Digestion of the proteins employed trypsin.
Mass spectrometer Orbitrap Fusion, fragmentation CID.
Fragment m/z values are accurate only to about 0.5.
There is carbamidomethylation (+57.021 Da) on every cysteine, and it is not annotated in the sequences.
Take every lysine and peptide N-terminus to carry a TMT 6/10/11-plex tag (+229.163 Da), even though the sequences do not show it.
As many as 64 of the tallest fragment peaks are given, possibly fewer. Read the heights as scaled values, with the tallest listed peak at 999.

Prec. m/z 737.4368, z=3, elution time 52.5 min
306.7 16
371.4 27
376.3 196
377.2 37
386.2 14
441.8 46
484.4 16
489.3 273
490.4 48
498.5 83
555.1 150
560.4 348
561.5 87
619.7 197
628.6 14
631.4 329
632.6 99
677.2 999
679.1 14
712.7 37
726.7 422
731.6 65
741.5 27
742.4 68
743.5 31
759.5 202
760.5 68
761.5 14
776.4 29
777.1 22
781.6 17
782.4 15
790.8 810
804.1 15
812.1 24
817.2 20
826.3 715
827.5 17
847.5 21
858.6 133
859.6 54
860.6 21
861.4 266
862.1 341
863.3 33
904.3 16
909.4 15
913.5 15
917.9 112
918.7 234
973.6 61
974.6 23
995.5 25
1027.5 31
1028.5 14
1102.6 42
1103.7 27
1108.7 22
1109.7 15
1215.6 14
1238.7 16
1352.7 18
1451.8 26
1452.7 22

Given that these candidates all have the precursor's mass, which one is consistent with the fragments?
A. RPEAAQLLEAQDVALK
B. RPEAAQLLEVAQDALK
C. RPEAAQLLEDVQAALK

C

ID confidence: confident, 99%
Interpreted peaks:
* 376.3 = y1
* 377.2 = y1 isotope
* 386.2 = b1
* 441.8 = b6 2+
* 489.3 = y2
* 490.4 = y2 isotope
* 498.5 = b7 2+
* 555.1 = b8 2+
* 560.4 = y3
* 561.5 = y3 isotope
* 619.7 = b9 2+
* 631.4 = y4
* 632.6 = y4 isotope
* 677.2 = b10 2+
* 726.7 = b11 2+
* 731.6 = p-H2O 3+
* 741.5 = y5-H2O
* 742.4 = y5-NH3
* 743.5 = y5-NH3 isotope
* 759.5 = y5
* 760.5 = y5 isotope
* 790.8 = b12 2+
* 826.3 = b13 2+
* 858.6 = y6
* 859.6 = y6 isotope
* 861.4 = b14 2+
* 917.9 = b15 2+
* 973.6 = y7
* 974.6 = y7 isotope
* 995.5 = b7
* 1102.6 = y8
* 1103.7 = y8 isotope
* 1108.7 = b8
* 1109.7 = b8 isotope
* 1352.7 = b10
* 1451.8 = b11
* 1452.7 = b11 isotope